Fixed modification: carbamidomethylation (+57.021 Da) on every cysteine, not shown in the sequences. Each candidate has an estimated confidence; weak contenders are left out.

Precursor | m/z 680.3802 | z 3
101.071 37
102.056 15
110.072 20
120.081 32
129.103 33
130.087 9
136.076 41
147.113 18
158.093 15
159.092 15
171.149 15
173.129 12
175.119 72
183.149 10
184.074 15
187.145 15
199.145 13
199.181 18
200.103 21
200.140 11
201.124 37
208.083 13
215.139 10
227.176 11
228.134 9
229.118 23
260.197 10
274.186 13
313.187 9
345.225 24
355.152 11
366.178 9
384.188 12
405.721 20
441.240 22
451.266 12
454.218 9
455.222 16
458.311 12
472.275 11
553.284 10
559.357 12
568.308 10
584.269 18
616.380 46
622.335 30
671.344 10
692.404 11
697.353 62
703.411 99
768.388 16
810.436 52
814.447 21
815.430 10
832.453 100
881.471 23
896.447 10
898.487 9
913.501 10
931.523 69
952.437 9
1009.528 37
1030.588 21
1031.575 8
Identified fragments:
175.119,y1 +R
274.186,y2 +V
345.225,y3 +A
458.311,y4 +L
559.357,y5 +T
616.380,y6 +G
703.411,y7 +S
832.453,y8 +E
931.523,y9 +V
1030.588,y10 +V
568.308,b6
697.353,b7 +E
810.436,b8 +L
881.471,b9 +A
1009.528,b10 +Q
158.093,y1-NH3
814.447,y8-H2O
815.430,y8-NH3
913.501,y9-H2O
183.149,a2
171.149,int(VV-CO)
187.145,int(TL-CO)
199.145,int(VV)
200.103,int(QA)
200.140,int(QV-CO)
201.124,int(VE-CO)
215.139,int(TL)
228.134,int(QV)
229.118,int(VE)
313.187,int(LAQ)
384.188,int(PASQ)
455.222,int(PASQA)
584.269,int(PASQAE)
101.071,imm(Q)
102.056,imm(E)
Top candidate: LPASQAELAQVVESGTLAVR
Posterior probability: 0.90
Modified residues: none
Calculated mass: 2038.1059 Da
Matched intensity: 68%
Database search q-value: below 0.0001
Measured neutral mass: 2038.119 Da
Order taken from the database: L1-A6

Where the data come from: Species: Neurospora crassa. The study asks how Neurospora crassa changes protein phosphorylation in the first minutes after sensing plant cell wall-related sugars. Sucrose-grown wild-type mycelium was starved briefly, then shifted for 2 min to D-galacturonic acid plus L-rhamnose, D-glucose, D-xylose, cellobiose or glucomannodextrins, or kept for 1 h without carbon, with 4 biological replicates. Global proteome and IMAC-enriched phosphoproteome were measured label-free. Sample conditions: strain: FGSC 2489; genotype: wild type; medium: Vogel's salts, pre-grown on 2% sucrose; treatment: D-galacturonic acid + L-rhamnose; dose: 1 mM each; time: 2 minute. The protein sample was treated with trypsin for digestion. The measurements were made on Q Exactive.